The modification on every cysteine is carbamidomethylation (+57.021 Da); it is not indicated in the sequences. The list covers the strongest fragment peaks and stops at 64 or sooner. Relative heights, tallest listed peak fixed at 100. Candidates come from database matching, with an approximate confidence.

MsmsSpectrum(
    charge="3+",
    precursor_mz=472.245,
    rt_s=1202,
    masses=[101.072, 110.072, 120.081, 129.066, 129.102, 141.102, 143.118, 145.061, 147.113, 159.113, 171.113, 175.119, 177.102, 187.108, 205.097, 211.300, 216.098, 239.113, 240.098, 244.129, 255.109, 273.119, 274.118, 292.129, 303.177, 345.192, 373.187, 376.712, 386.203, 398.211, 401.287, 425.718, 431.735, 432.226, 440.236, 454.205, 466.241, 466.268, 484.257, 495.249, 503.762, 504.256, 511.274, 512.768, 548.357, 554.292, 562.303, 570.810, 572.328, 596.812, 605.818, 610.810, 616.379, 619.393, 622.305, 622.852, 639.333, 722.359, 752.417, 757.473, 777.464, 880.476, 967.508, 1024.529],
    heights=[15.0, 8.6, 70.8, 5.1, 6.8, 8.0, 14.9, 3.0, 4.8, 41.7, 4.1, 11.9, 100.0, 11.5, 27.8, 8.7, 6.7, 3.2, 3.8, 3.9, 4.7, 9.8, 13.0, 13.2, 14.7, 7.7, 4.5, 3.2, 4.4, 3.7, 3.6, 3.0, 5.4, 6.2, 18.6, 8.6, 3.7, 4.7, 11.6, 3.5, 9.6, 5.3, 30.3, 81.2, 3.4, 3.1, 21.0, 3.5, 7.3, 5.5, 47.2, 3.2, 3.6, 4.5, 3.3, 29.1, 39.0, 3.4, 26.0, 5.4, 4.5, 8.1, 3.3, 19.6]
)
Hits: {"GFSVGSQLQAHQR": "99%"}
Cleavages seen: 11 of 12
Neutral mass: 1413.713 Da
Order not shown by the fragments: G1-F2
Peak identities:
a2	177.10
y9^2+	512.77
Imm-F	120.08
y11^2+	605.82
int SV-CO	159.11
y5	639.33
y4	511.27
b2	205.10
y6	752.42
y10^2+	562.30
y9	1024.53
y3	440.24
Imm-Q	101.07
y2	303.18
b3	292.13
b3-H2O	274.12
y1	175.12
y8^2+	484.26
int SV	187.11
int GSQ	273.12
y9-H2O^2+	503.76
Imm-H	110.07
y7	880.48
int SQ	216.10
y7-NH3^2+	432.23
y11-H2O^2+	596.81
y9-NH3^2+	504.26
int GSQ-H2O	255.11
b4-H2O	373.19
int GSQL	386.20
int SVG	244.13
prec-H2O^3+	466.24
y5-NH3	622.31
y8	967.51
y6^2+	376.71
int GS	145.06

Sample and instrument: Biological source: Homo sapiens. Sample details: strain: U2OS; material: cells; method: Q Exactive HF; fraction: F6. Proteins were subjected to digestion with trypsin. Peptides were fragmented with HCD.